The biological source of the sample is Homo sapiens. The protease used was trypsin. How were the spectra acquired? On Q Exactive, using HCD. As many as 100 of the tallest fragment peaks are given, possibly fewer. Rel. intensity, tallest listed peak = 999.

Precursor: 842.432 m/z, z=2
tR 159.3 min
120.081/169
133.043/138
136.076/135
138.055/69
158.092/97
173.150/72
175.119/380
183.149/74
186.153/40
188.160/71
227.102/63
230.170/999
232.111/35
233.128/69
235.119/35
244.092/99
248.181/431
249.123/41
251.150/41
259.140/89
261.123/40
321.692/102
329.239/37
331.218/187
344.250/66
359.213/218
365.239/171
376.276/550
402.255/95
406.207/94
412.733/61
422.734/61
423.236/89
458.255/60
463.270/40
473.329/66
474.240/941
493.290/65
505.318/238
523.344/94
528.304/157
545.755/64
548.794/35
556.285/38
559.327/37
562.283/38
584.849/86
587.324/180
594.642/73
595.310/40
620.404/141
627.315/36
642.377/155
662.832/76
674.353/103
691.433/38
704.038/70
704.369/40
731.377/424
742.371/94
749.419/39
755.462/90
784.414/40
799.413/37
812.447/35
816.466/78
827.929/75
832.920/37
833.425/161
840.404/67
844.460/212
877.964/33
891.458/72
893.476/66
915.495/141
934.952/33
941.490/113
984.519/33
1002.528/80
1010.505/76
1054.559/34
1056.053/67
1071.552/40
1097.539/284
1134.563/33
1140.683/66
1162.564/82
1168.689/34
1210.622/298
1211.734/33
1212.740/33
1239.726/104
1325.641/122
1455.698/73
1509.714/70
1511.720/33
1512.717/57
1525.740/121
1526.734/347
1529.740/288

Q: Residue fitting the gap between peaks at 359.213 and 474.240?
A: Between the peaks lies a gap of 115.027, matching aspartate (D), for which the residue mass is 115.027.

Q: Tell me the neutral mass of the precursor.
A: 1682.849 Da, calculated as (m/z − 1.00728) × 2.

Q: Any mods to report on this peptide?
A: Yes. The peptide carries the following: a TMT 6/10/11-plex tag on the N-terminus and carbamidomethylation on C9.

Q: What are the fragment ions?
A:
m/z 230.17: tag ion
m/z 474.24: b2
m/z 731.38: b5
m/z 175.12: y1
m/z 1210.62: y11
m/z 1097.54: y10
m/z 359.21: b1
m/z 844.46: b6
m/z 331.22: a1
m/z 587.32: b3
m/z 120.08: imm. F
m/z 833.43: p-H2O^2
m/z 915.50: b7
m/z 133.04: imm. C(cam)
m/z 1325.64: y12
m/z 674.35: b4
m/z 158.09: y1-NH3
m/z 406.21: y3-NH3
m/z 259.14: y2-NH3
m/z 423.24: y3
m/z 1162.56: b9
m/z 1002.53: b8
m/z 816.47: a6
m/z 1010.51: y9
m/z 840.40: y7
m/z 559.33: a3
m/z 984.52: b8-H2O
m/z 1134.56: a9

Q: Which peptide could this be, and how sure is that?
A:
1. (+229.16)-EDISGIASC(+57.02)VFTR | confident

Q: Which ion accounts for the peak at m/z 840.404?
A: m/z 840.404 is identified as y7, representing the last 7 residues (ASCVFTR), charge 1+.